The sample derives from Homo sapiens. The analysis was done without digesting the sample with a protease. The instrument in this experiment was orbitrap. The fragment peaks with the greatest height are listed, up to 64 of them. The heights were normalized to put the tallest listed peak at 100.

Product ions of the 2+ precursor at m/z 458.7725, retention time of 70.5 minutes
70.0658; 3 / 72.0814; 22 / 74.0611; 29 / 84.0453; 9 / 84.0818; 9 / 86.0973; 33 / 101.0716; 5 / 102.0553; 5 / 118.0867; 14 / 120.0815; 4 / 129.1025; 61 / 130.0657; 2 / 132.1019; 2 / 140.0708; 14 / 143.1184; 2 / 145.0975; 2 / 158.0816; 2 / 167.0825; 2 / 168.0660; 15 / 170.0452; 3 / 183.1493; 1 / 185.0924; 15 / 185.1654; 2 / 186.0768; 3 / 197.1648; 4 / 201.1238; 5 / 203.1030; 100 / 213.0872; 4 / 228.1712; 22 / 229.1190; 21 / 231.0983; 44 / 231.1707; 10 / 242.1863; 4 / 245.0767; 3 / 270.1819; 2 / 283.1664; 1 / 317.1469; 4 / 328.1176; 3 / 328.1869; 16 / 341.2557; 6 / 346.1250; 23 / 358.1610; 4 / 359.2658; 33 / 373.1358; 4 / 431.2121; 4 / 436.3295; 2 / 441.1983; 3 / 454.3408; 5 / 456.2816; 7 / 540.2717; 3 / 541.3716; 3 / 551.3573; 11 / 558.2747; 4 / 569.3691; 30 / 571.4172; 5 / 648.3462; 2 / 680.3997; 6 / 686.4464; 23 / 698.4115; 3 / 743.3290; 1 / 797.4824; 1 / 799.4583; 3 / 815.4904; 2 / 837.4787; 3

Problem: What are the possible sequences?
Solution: TEDLVKLV
Confidence in the match: 0.98

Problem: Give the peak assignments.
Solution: y(1) at 118.0867; y(2) at 231.1707; y(3) at 359.2658; y(5) at 571.4172; y(6) at 686.4464; y(7) at 815.4904; b(2) at 231.0983; b(3) at 346.1250; b(5) at 558.2747; b(7) at 799.4583; y(3)-H2O at 341.2557; y(7)-H2O at 797.4824; b(2)-H2O at 213.0872; b(3)-H2O at 328.1176; b(4)-H2O at 441.1983; b(5)-H2O at 540.2717; a(1) at 74.0611; a(2) at 203.1030; int(DL-CO) at 201.1238; int(VK) at 228.1712; int(DL) at 229.1190; int(KL) at 242.1863; int(ED) at 245.0767; int(DLV) at 328.1869; int(EDL) at 358.1610; int(LVKL) at 454.3408; int(DLVK) at 456.2816; Imm-V at 72.0814; Imm-E-H2O at 84.0453; Imm-K-NH3 at 84.0818; Imm-L/I at 86.0973; Imm-E at 102.0553

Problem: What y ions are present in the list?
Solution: y1, y2, y3, y5, y6 and y7.

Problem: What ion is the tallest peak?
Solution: That's a(2) at m/z 203.1030, in other words the first 2 residues (TE), charge 1+, minus CO.

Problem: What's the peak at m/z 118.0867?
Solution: The peak at m/z 118.0867 comes from y(1), that is, the last residue (V), charge 1+.

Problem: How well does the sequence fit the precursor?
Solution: The deviation from the calculated m/z of 458.7711 is +3.0 ppm.